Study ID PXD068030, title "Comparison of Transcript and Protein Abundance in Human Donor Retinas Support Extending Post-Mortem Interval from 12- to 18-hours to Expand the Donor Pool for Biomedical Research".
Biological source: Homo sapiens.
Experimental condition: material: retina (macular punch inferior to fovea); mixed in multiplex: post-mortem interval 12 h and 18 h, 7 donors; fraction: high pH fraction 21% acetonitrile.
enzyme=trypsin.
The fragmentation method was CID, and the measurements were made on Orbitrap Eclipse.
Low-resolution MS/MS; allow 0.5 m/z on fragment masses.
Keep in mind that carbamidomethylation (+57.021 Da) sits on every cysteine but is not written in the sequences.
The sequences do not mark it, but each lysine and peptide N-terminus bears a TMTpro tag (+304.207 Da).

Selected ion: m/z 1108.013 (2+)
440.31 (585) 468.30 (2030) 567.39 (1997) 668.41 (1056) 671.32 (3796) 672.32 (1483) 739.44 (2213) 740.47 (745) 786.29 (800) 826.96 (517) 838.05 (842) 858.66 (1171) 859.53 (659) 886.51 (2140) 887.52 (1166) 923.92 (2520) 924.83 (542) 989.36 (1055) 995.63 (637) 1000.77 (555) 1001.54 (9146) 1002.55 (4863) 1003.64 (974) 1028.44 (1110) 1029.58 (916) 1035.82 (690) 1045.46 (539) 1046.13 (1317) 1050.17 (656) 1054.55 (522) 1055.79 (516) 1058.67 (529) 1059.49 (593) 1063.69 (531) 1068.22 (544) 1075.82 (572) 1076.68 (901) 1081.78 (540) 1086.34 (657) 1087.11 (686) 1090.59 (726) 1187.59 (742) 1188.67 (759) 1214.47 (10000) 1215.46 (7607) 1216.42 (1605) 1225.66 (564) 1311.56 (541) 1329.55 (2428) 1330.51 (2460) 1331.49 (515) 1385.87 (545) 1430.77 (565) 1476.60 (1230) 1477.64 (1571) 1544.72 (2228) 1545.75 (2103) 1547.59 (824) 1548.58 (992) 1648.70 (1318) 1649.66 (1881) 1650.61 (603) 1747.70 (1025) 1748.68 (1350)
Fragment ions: 671.32 is y5 | 786.29 is y6 +D | 1028.44 is y8 +LE | 1214.47 is y10 +GE | 1329.55 is y11 +N(+0.98) | 1476.60 is y12 +F | 1547.59 is y13 +A | 1648.70 is y14 +T | 1747.70 is y15 +V | 468.30 is b1 +Y | 567.39 is b2 +V | 668.41 is b3 +T | 739.44 is b4 +A | 886.51 is b5 +F | 1001.54 is b6 +N(+0.98) | 1058.67 is b7 +G | 1187.59 is b8 +E | 1544.72 is b11 +LED | 1311.56 is y11-H2O | 440.31 is a1 | 858.66 is a5 | 672.32 is y5 13C | 740.47 is b4 13C | 887.52 is b5 13C | 1002.55 is b6 13C | 1029.58 is y8 13C | 1215.46 is y10 13C | 1330.51 is y11 13C | 1545.75 is b11 13C | 1548.58 is y13 13C | 1748.68 is y15 13C
Peptide candidates:
#1 YVTAFN(+0.98)GELEDYMSDR (0.99)
PTMs: deamidation on N6
Calculated mass: 2214.0112 Da
Matched intensity: 72%
Backbone bonds with an ion: 10 of 15
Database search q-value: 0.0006
Protein's organism: Homo sapiens
Neutral mass: 2214.011 Da
Stretches of unproven order: L9-E10, Y12-R16